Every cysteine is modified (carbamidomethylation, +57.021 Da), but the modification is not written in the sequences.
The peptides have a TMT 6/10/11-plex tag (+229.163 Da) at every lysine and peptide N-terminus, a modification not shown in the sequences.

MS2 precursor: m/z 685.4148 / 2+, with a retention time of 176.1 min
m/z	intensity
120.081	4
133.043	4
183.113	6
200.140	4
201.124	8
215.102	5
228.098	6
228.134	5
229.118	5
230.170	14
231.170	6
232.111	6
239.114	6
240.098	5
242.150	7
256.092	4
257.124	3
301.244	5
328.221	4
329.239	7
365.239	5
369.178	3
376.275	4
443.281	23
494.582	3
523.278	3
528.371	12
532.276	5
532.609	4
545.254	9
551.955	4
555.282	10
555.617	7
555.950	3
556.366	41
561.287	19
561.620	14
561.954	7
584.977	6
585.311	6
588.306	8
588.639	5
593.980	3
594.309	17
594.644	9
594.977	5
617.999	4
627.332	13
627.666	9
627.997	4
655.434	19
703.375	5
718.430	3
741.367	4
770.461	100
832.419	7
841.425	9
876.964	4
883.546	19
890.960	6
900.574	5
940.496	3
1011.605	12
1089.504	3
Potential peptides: {"VNIVDLQQVI": "99%"}
Formula: C59[13C]4H109N14[15N]O18; Precursor error: -2.1 ppm; Explained intensity: 51%; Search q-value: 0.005; Measured neutral mass: 1368.815 Da; Order taken from the database: V9-I10
Assignments: 231.170 = y2 | 329.239 = b1 | 443.281 = b2 | 556.366 = b3 | 655.434 = b4 | 770.461 = b5 | 883.546 = b6 | 1011.605 = b7 | 301.244 = a1 | 528.371 = a3 | 200.140 = internal NI-CO | 201.124 = internal DL-CO | 215.102 = internal VD | 228.134 = internal NI | 229.118 = internal DL | 242.150 = internal LQ | 257.124 = internal QQ | 230.170 = cleaved tag

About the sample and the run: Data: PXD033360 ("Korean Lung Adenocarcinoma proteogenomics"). Origin (species): Homo sapiens. Cleavage enzyme: trypsin. Instrument and fragmentation method: Q Exactive, HCD.